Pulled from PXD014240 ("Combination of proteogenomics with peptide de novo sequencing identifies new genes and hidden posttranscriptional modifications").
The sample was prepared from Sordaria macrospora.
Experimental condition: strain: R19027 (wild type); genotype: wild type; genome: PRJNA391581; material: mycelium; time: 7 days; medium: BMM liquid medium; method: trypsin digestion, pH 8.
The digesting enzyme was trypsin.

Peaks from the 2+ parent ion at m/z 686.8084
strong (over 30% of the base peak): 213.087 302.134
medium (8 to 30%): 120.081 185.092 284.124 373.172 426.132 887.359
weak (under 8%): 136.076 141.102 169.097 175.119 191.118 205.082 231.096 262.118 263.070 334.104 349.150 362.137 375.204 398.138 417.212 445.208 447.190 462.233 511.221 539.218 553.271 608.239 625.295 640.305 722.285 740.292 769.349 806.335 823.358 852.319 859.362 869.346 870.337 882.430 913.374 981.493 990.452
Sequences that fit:
1) M[Oxidation]DYLSNFLAPDA | 99%
Modified residues: oxidation on M1 | Molecular formula: C61H89N13O21S | Calculated mass: 1371.6017 Da | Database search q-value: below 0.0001 | Protein's organism: Sordaria macrospora | Observed mass: 1371.602 Da | Residues whose order the peaks leave open: M1-D2, S5-N6, D11-A12
Fragment annotation:
y3 302.134
int(PD) 213.087
b3 426.132
y4 373.172
int(PD-CO) 185.092
b7 887.359
y3-H2O 284.124
imm(F) 120.081
b2 263.070
y2 205.082
b6-H2O 722.285
int(AP-CO) 141.102
b6 740.292
int(AP) 169.097
b4 539.218
imm(Y) 136.076
b7-NH3 870.337
b7-CH4SO 823.358
int(SNF) 349.150
b7-H2O 869.346
int(LSNF) 462.233
a3 398.138
b5-H2O 608.239
a7 859.362
int(NFL) 375.204
b3-CH4SO 362.137
int(NF) 262.118
a4 511.221
Likely interfering peptide: AFQDEWDALVLESYNTR (3+), giving y1 175.119, y4 553.271, y5 640.305, y6 769.349, y7 882.430, y8 981.493